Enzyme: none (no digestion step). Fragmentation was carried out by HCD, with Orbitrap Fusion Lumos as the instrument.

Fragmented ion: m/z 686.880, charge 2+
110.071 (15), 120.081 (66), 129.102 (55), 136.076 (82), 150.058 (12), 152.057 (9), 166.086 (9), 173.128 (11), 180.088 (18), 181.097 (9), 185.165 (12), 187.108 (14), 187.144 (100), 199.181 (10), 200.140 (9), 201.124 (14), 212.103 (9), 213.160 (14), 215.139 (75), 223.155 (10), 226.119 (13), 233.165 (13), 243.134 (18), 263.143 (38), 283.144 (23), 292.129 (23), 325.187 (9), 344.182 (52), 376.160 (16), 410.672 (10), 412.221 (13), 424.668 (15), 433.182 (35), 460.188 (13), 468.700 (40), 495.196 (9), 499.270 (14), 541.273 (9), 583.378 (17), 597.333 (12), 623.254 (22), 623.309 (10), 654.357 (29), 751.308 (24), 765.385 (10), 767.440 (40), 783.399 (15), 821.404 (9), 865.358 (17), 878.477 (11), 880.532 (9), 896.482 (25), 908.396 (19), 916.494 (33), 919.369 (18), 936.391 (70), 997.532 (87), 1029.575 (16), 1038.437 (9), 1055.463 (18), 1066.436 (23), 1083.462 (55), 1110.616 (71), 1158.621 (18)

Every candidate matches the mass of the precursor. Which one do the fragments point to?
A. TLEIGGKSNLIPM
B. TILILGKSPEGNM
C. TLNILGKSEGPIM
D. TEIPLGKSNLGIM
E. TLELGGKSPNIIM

E: TLELGGKSPNIIM.

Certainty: very strong
Fragment annotation: 150.058 = y1; 263.143 = y2; 916.494 = y9; 1029.575 = y10; 1158.621 = y11; 215.139 = b2; 344.182 = b3; 997.532 = b10; 499.270 = b10^2+; 1110.616 = b11; 187.144 = a2; 325.187 = internal PNI; 412.221 = internal SPNI